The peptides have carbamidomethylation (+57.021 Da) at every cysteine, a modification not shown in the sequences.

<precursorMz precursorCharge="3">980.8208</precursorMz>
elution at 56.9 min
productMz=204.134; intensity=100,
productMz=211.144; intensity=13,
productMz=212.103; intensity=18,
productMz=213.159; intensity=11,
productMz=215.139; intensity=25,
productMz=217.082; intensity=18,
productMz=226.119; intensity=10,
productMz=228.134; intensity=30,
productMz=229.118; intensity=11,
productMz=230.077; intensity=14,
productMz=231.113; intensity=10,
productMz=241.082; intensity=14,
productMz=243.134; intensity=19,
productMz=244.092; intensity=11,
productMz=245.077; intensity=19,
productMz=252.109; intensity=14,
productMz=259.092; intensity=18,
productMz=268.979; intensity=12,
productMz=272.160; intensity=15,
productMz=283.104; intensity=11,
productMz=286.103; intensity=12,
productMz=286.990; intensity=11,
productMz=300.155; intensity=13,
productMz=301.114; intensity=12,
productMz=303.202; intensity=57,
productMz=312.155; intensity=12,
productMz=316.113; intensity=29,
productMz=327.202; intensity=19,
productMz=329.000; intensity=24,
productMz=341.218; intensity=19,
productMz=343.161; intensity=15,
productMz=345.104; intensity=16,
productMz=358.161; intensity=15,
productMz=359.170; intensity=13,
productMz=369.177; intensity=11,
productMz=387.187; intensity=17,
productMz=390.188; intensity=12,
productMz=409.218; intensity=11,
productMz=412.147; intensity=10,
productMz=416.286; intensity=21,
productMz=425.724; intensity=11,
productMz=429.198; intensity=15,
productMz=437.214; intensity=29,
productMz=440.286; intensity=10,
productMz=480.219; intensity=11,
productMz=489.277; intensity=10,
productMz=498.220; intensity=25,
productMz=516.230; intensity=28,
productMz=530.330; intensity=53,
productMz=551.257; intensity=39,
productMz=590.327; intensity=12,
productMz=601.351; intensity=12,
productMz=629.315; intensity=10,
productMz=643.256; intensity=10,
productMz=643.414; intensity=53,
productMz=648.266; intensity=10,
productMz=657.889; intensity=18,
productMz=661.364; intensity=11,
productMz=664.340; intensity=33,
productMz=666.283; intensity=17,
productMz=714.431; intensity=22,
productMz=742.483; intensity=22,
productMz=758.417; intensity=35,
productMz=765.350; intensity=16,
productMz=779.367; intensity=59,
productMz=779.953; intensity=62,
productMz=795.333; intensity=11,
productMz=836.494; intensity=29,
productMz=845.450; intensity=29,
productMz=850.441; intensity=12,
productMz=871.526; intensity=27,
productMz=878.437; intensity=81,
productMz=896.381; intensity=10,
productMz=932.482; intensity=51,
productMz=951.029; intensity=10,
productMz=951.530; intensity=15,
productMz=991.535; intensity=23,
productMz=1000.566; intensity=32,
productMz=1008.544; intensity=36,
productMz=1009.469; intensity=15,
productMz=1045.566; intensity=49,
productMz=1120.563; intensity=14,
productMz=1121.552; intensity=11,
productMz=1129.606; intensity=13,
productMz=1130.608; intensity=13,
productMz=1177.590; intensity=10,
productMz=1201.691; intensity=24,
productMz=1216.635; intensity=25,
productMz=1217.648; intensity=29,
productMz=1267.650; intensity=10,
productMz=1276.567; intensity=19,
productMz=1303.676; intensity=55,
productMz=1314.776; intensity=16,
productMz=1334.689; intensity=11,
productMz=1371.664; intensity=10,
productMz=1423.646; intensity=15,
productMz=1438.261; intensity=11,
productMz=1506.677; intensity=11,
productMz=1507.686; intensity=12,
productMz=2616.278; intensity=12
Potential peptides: {"SIADEIGMDKSEFTLSSEEEVINLVGK": "99%"}
Modified residues: none
Elemental formula: C126H206N30O48S
Explained intensity: 37%
Cleavages seen: 17 of 26
Precursor neutral mass: 2939.441 Da
Order not shown by the fragments: S1-A3, G7-E12, T14-L15, G26-K27
Assignments:
ion	m/z
y2	204.13
y3	303.20
y12	1303.68
y5	530.33
y6	643.41
y9	1000.57
ADE internal	316.11
y11 M+1	1217.65
b5	516.23
y8	871.53
b5-H2O	498.22
y11	1216.64
y7	742.48
y4	416.29
VIN internal	327.20
INL internal	341.22
b12	1276.57
b4	387.19
DEI internal	358.16
b3	272.16
IADE internal	429.20
b13	1423.65
y10 M+1	1130.61
IAD internal	300.16
y10	1129.61
b14-H2O M+1	1507.69
b14-H2O	1506.68
b4-H2O	369.18
b6	629.32
VINL internal	440.29

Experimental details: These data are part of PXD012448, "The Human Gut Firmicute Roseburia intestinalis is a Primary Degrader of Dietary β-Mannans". Derived from Roseburia intestinalis L1-82. Recorded for this sample: strain: L1-82; genome: PRJNA30005; medium: YCFA with 0.5% acetylated galactoglucomannan; time: mid-exponential phase. The proteins underwent trypsin digestion. How were the spectra acquired? On Q Exactive, using HCD.